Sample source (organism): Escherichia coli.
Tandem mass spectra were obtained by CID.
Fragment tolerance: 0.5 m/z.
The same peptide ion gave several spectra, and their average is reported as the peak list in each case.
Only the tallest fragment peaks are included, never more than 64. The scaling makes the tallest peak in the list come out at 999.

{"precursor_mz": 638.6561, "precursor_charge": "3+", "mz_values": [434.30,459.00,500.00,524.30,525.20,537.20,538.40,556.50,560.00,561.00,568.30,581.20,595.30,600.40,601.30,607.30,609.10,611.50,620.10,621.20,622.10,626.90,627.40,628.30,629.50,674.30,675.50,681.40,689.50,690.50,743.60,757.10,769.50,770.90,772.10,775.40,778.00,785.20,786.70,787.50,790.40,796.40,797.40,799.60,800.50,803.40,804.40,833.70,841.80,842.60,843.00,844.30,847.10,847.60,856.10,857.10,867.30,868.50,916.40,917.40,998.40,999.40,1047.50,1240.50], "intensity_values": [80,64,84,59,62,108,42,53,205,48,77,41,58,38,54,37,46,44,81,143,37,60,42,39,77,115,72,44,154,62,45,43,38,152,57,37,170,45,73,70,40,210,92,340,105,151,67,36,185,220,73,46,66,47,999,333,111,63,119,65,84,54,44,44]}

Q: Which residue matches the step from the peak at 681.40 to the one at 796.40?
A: Observed 115.00, residue mass 115.03, matched to aspartate (D).

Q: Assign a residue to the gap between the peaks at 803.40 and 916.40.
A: For a gap of 113.00, the match is leucine or isoleucine (L/I), with residue mass 113.08.

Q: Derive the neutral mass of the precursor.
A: With 1.00728 as the proton mass, (m/z − 1.00728) × 3 = 1912.946 Da.

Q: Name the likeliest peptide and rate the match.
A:
- GREPQLDAMLEHYGIKG [confident, 99%]

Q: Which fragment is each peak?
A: 537.20 y5 | 674.30 y6 | 803.40 y7 | 916.40 y8 | 1047.50 y9 | 524.30 y9^2+ | 560.00 y10^2+ | 568.30 b5 | 681.40 b6 | 796.40 b7 | 867.30 b8 | 434.30 b8^2+ | 998.40 b9 | 500.00 b9^2+ | 1240.50 b11 | 621.20 b11^2+ | 689.50 b12^2+ | 770.90 b13^2+ | 799.60 b14^2+ | 856.10 b15^2+ | 797.40 b7 M+1 | 804.40 y7 M+1 | 917.40 y8 M+1 | 999.40 b9 M+1

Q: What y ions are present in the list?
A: y5, y6, y7, y8, y9 and y10.